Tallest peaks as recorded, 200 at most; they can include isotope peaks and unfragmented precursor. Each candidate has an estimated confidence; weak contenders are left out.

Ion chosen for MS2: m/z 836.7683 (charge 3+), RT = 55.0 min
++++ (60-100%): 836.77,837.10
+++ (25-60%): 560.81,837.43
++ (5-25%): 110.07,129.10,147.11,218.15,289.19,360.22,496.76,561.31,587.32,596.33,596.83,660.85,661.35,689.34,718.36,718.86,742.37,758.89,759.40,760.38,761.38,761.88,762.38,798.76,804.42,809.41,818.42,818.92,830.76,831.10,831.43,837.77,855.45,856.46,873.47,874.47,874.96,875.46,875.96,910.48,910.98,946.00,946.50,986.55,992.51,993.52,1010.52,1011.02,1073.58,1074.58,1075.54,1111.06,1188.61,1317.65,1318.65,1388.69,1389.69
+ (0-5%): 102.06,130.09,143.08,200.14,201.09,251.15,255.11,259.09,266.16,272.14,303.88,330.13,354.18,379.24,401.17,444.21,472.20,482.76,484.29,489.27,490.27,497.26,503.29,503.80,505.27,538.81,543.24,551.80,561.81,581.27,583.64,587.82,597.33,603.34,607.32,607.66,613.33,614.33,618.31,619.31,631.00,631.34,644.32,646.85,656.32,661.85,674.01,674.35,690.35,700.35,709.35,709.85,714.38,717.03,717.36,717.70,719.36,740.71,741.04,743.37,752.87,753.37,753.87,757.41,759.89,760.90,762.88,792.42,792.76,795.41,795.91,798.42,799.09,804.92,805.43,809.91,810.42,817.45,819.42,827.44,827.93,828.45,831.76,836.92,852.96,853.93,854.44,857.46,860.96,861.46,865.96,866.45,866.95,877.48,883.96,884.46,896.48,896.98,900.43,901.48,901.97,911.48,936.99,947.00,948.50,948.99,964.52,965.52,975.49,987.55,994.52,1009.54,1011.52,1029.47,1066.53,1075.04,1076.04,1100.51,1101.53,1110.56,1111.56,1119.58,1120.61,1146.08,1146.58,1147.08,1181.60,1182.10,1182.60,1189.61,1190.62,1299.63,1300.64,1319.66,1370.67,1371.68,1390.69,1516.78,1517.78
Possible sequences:
- DRVLEELHKAEDSLLAAEEAAAK	confident
PTMs: none | Molecular formula: C107H178N30O39 | Monoisotopic mass: 2507.2867 Da | Explained intensity: 91% | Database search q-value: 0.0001 | Protein match: Isoform 6 of Tropomyosin alpha-1 chain (TPM1, P09493-6) | Organism: Homo sapiens | Measured neutral mass: 2507.283 Da
Fragment matches: parent^3+ 13C at 837.10 | parent^3+ at 836.77 | parent^3+ 13C2 at 837.43 | b9^2+ at 560.81 | b8 at 992.51 | b7 at 855.45 | y8 at 760.38 | y14 at 1388.69 | b10^2+ at 596.33 | y9 at 873.47 | b9^2+ 13C at 561.31 | b6 at 742.37 | b15^2+ at 874.96 | b15^2+ 13C at 875.46 | b14^2+ at 818.42 | b12^2+ at 718.36 | b11^2+ at 660.85 | imm(H) at 110.07 | b14^2+ 13C at 818.92 | y1-H2O at 129.10 | y14 13C at 1389.69 | b10^2+ 13C at 596.83 | b16^2+ at 910.48 | y11 at 1073.58 | y13 at 1317.65 | y7 at 689.34 | y15^2+ at 758.89 | b8 13C at 993.52 | y2 at 218.15 | b12^2+ 13C at 718.86 | y12 at 1188.61 | parent-H2O^3+ 13C at 831.10 | b16^2+ 13C at 910.98 | b7 13C at 856.46 | y15^2+ 13C at 759.40 | b17^2+ 13C at 946.50 | y1 at 147.11 | y22^3+ 13C at 798.76 | parent-H2O^3+ 13C2 at 831.43 | b17^2+ at 946.00 | y9 13C at 874.47 | y4 at 360.22 | parent^3+ 13C3 at 837.77 | b8^2+ at 496.76 | b20^2+ 13C at 1111.06 | b11^2+ 13C at 661.35 | y13 13C at 1318.65 | b10-H2O^2+ at 587.32 | y8 13C at 761.38 | b18^2+ at 1010.52 | b19^2+ 13C at 1075.54 | y3 at 289.19 | b18^2+ 13C at 1011.02 | parent-H2O^3+ at 830.76 | b13^2+ at 761.88 | y10 at 986.55 | b15^2+ 13C2 at 875.96 | y11 13C at 1074.58 | b13^2+ 13C at 762.38 | b14-H2O^2+ at 809.41 | b5 at 613.33 | y6 at 618.31 | y22^3+ at 798.42 | y12 13C at 1189.61 | b21^2+ 13C at 1146.58 | y5 at 489.27 | b19^2+ at 1075.04 | b21^2+ at 1146.08 | a8 at 964.52 | b6 13C at 743.37 | b9^2+ 13C2 at 561.81 | b10-H2O^2+ 13C at 587.82 | b14-H2O^2+ 13C at 809.91 | b20^2+ at 1110.56 | b14^2+ 13C2 at 819.42 | y22^3+ 13C2 at 799.09 | y1-NH3 at 130.09 | b16^2+ 13C2 at 911.48 | y15 at 1516.78 | b22^2+ 13C at 1182.10 | b19^2+ 13C2 at 1076.04 | b21^2+ 13C2 at 1147.08 | b8^2+ 13C at 497.26 | y7 13C at 690.35 | y14 13C2 at 1390.69 | b15-NH3^2+ at 866.45 | b22^2+ at 1181.60 | b13-H2O^2+ at 752.87 | b2-NH3 at 255.11 | b20^2+ 13C2 at 1111.56 | internal-HK at 266.16 | b17^2+ 13C2 at 947.00 | b10^2+ 13C2 at 597.33 | y15 13C at 1517.78 | y10 13C at 987.55 | b14-H2O^2+ 13C2 at 810.42 | internal-AEE at 330.13 | b12^2+ 13C2 at 719.36 | y2-H2O at 200.14 | b11^2+ 13C2 at 661.85 | b18^2+ 13C2 at 1011.52 | a6 at 714.38 | b15-H2O^2+ at 865.96 | y17^2+ at 883.96 | b13-H2O^2+ 13C at 753.37 | a8 13C at 965.52 | b12-H2O^2+ at 709.35 | b8 13C2 at 994.52 | imm(E) at 102.06 | b7 13C2 at 857.46 | internal-AE at 201.09 | y15^2+ 13C2 at 759.89 | b22^2+ 13C2 at 1182.60 | internal-AAEE at 401.17 | y13-H2O at 1299.63 | b16-H2O^2+ at 901.48 | internal-KAED at 444.21 | y17^2+ 13C at 884.46 | parent-H2O^3+ 13C3 at 831.76 | internal-EE at 259.09 | b9 at 1120.61 | b2 at 272.14 | b4 at 484.29 | b13^2+ 13C2 at 762.88 | y14-H2O at 1370.67 | y12 13C2 at 1190.62 | y13 13C2 at 1319.66 | b16-H2O^2+ 13C at 901.97 | b19-NH3^2+ at 1066.53 | b5 13C at 614.33 | b13-H2O^2+ 13C2 at 753.87 | internal-LH at 251.15 | y6 13C at 619.31 | b12-H2O^2+ 13C at 709.85 | b3-NH3 at 354.18 | internal-LHK at 379.24 | b15-NH3^2+ 13C at 866.95 | internal-AA at 143.08 | y13-H2O 13C at 1300.64 | b17-H2O^2+ at 936.99 | b8-NH3 at 975.49 | b9-H2O^2+ at 551.80 | y14-H2O 13C at 1371.68 | y5 13C at 490.27

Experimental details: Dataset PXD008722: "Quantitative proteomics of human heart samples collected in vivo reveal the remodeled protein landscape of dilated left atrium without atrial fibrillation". This one is from Homo sapiens. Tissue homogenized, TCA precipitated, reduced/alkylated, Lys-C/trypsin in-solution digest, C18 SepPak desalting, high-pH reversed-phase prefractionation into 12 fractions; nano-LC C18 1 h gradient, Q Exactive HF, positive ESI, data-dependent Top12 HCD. Sample details: material: right atrium biopsy; clinical group: mitral valve regurgitation; fraction: 2. Proteolytic enzyme: trypsin. The method of fragmentation was HCD.